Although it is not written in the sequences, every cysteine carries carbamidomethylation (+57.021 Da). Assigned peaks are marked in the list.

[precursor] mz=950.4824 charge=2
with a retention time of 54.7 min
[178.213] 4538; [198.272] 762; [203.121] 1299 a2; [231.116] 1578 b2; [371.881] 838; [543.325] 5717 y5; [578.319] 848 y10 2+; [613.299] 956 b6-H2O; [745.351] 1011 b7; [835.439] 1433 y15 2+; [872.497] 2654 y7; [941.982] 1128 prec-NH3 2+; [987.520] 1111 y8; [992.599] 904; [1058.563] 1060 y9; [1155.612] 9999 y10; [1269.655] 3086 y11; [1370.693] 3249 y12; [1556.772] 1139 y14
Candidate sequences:
  VMLGETNPADSK(+114.04)PGTIR (almost certain)
Modified residues: a diglycine remnant of ubiquitin on K12; Formula: C79H134N24O28S; Precursor error: -0.9 ppm; Bond coverage: 9 of 16; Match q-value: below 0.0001; Neutral mass: 1898.950 Da; Order taken from the database: V1-M2, G4-E5, S11-K12, P13-R17

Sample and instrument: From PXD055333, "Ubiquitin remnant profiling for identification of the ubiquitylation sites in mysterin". Biological source: Homo sapiens. Sample conditions: strain: HEK293T; material: cells; genotype: mysterin wild type overexpression; extract: K-ε-GG ubiquitin remnant peptide enrichment. Proteolytic enzyme: trypsin. Fragmentation by HCD; spectra measured on Orbitrap Fusion Lumos.